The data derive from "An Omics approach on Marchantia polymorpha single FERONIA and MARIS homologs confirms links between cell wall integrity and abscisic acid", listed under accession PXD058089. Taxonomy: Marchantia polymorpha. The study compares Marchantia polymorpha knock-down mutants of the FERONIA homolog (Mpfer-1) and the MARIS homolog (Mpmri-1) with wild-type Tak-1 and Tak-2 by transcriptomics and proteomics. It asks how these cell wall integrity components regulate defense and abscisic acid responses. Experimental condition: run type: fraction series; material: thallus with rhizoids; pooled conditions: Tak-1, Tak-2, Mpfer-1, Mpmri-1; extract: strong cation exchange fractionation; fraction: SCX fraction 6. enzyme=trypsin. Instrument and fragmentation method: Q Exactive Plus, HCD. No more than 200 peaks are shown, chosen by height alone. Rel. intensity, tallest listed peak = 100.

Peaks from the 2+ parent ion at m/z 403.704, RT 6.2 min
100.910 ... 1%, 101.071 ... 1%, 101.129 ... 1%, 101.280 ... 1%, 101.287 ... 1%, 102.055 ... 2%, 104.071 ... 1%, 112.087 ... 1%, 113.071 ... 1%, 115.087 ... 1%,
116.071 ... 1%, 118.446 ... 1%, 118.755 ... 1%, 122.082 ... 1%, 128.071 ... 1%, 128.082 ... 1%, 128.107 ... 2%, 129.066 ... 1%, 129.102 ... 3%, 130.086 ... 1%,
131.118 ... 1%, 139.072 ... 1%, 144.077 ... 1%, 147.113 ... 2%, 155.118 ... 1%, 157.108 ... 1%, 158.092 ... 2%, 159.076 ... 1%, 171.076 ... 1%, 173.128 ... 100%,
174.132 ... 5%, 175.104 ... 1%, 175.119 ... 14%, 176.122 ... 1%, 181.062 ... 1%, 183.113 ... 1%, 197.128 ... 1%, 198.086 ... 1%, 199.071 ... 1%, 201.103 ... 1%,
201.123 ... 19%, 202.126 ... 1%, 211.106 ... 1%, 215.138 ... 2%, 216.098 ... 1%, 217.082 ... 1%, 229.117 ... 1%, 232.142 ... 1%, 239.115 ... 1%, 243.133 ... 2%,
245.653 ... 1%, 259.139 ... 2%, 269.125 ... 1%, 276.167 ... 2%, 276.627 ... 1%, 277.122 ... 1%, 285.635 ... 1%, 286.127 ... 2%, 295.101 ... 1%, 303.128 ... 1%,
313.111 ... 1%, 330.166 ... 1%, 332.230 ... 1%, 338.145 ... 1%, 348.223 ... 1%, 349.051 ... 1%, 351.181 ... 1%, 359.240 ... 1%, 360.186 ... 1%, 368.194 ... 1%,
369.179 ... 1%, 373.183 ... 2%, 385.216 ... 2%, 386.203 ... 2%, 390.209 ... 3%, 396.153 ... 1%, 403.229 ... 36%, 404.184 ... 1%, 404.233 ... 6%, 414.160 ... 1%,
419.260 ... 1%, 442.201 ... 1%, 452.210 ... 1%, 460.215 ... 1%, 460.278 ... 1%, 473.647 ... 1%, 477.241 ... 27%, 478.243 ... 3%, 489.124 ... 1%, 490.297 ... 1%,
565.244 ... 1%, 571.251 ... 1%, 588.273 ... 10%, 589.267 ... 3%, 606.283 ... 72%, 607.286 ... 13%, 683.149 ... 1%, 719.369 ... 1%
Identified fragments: 175.119 -> y1+, 276.167 -> y2+, 390.209 -> y3+, 477.241 -> y4+, 606.283 -> y5+, 719.369 -> y6+, 360.186 -> y6++, 201.123 -> b2+, 330.166 -> b3+, 157.108 -> y1-H2O+, 158.092 -> y1-NH3+, 259.139 -> y2-NH3+, 373.183 -> y3-NH3+, 460.215 -> y4-NH3+, 588.273 -> y5-H2O+, 351.181 -> y6-H2O++, 183.113 -> b2-H2O+, 173.128 -> a2+, 198.086 -> internal NT-H2O, 199.071 -> internal ES-H2O, 215.138 -> internal LE-CO, 216.098 -> internal NT, 217.082 -> internal ES, 243.133 -> internal LE, 303.128 -> internal SNT, 102.055 -> imm E, 112.087 -> imm R-NH3, 174.132 -> a2+ iso1, 176.122 -> y1+ iso1, 202.126 -> b2+ iso1, 478.243 -> y4+ iso1, 607.286 -> y5+ iso1
Best candidate: SLESNTR
Match confidence: 99%
Matched intensity: 76%; Bonds covered: 6 of 6; Precursor neutral mass: 805.393 Da